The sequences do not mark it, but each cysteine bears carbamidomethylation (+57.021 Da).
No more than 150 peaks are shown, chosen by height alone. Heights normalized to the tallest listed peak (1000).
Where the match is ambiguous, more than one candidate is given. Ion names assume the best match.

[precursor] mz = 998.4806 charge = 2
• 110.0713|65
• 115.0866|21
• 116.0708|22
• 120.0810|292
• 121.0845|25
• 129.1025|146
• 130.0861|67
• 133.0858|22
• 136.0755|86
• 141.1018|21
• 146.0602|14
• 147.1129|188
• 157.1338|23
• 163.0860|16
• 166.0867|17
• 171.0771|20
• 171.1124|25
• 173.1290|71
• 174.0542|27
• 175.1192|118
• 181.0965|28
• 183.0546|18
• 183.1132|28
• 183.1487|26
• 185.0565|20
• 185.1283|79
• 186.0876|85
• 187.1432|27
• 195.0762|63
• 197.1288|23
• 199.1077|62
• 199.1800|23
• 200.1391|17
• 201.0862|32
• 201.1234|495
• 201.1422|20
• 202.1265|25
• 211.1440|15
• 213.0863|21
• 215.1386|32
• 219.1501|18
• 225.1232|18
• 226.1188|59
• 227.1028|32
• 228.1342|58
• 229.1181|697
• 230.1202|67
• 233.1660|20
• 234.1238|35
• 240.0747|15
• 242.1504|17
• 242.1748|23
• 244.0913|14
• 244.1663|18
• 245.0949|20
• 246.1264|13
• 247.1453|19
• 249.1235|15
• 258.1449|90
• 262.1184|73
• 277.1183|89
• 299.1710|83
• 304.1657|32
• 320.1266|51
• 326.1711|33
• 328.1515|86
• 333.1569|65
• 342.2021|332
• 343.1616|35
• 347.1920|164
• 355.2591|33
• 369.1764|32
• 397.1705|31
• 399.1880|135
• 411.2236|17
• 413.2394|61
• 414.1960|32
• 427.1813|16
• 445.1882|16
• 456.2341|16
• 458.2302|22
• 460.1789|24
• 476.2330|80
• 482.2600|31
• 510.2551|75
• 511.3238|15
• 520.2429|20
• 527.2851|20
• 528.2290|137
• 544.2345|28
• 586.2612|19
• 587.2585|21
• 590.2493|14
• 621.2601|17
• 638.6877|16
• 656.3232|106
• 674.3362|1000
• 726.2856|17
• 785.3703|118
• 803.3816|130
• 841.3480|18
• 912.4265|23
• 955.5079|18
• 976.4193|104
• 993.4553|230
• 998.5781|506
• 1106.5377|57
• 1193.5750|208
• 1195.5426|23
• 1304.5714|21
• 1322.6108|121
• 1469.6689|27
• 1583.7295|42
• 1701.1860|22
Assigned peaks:
- 147.1129: y(1)
- 347.1920: y(3)
- 476.2330: y(4)
- 674.3362: y(6)
- 993.4553: y(8)
- 1106.5377: y(9)
- 1469.6689: y(12)
- 1583.7295: y(13)
- 229.1181: b(2)
- 342.2021: b(3)
- 413.2394: b(4)
- 527.2851: b(5)
- 803.3816: b(7)
- 1193.5750: b(10)
- 1322.6108: b(11)
- 129.1025: y(1)-H2O
- 130.0861: y(1)-NH3
- 258.1449: y(2)-H2O
- 458.2302: y(4)-H2O
- 656.3232: y(6)-H2O
- 976.4193: y(8)-NH3
- 510.2551: b(5)-NH3
- 785.3703: b(7)-H2O
- 201.1234: a(2)
- 157.1338: internal IA-CO
- 171.1124: internal PT-CO
- 181.0965: internal PT-H2O
- 185.1283: internal IA
- 186.0876: internal AN
- 199.1077: internal PT
- 201.0862: internal EA
- 227.1028: internal EP
- 234.1238: internal NF-CO
- 249.1235: internal FE-CO
- 262.1184: internal NF
- 277.1183: internal FE
- 299.1710: internal IAN
- 304.1657: internal IW[+3.9949]
- 320.1266: internal W[+3.9949]E
- 328.1515: internal EPT
- 333.1569: internal ANF
- 399.1880: internal PTEA
- 520.2429: internal ESIW[+3.9949]
- 528.2290: internal PTEAE
- 120.0810: imm F
- 121.0845: imm F M+1
- 202.1265: a(2) M+1
- 230.1202: b(2) M+1
Best match: DLIANFESIW[+3.9949]EPTEAEK, fairly confident
PTMs: oxidation to kynurenine on W10
Elemental formula: C89H134N20O32
Theoretical neutral mass: 1994.9473 Da
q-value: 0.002

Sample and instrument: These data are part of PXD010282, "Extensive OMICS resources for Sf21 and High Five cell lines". Species in the dataset: Spodoptera frugiperda and Trichoplusia ni. Sample conditions: strain: Sf21; material: cells; extract: tryptic peptides, high pH reversed-phase prefractionated; method: MaxQuant Andromeda peak list, HCD FTMS. The digestion used trypsin. Fragment peaks have been charge-reduced to 1+ wherever their charge could be determined.